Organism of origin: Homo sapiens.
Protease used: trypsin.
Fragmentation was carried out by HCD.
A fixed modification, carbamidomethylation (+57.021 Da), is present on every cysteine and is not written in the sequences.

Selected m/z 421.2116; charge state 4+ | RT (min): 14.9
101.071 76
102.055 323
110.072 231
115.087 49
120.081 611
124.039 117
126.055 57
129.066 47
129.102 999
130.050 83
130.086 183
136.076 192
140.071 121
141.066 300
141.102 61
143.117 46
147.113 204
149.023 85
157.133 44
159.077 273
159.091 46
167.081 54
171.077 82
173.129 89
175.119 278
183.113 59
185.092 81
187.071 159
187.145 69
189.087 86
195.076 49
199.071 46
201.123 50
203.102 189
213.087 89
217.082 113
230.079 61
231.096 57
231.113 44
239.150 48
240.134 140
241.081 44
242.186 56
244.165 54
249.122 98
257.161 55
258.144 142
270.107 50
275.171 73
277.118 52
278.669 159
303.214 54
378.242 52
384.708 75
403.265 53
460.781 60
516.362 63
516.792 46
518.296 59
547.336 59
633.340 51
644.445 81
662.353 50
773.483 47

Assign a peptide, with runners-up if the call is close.
GETESEEFEKLKQK
Probability correct: 0.99

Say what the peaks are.
101.071 immonium Q, 102.055 immonium E, 120.081 immonium F, 129.102 y1-H2O, 130.086 y1-NH3, 147.113 y1, 159.077 a2, 187.071 b2, 257.161 y2-H2O, 258.144 y2-NH3, 270.107 b3-H2O, 275.171 y2, 378.242 y6-H2O++, 403.265 y3, 460.781 y7++, 516.792 y8-NH3++, 518.296 int FEKL, 633.340 y10++, 644.445 y5, 773.483 y6